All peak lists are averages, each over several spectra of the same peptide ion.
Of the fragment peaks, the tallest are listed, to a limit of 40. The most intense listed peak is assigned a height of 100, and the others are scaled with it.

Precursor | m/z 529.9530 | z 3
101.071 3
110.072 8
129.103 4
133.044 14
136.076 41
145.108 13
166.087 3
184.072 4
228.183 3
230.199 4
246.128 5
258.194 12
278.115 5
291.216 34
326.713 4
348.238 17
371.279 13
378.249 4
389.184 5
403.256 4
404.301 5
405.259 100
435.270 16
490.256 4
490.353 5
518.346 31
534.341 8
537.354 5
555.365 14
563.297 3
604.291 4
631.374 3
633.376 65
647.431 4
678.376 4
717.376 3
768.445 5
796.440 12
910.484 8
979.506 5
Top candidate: (itraq4)-LLFDYNC(cam)LGGK(itraq4) - firm, 99%
Calculated monoisotopic mass: 1586.8370 Da
Matched intensity: 76%
Cleavages seen: 9 of 10
Order taken from the database: C7-L8
Assignments: imm(C(cam)) (133.044) | imm(Y) (136.076) | whole tag (145.108) | a1 (230.199) | b1 (258.194) | int(YN) (278.115) | y1 (291.216) | y2 (348.238) | b2 (371.279) | y3 (405.259) | a3 (490.353) | b3 (518.346) | b4 (633.376) | y5 (678.376) | a5 (768.445) | b5 (796.440) | b6 (910.484)

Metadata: Derived from Plasmodium falciparum. Fragmented by HCD.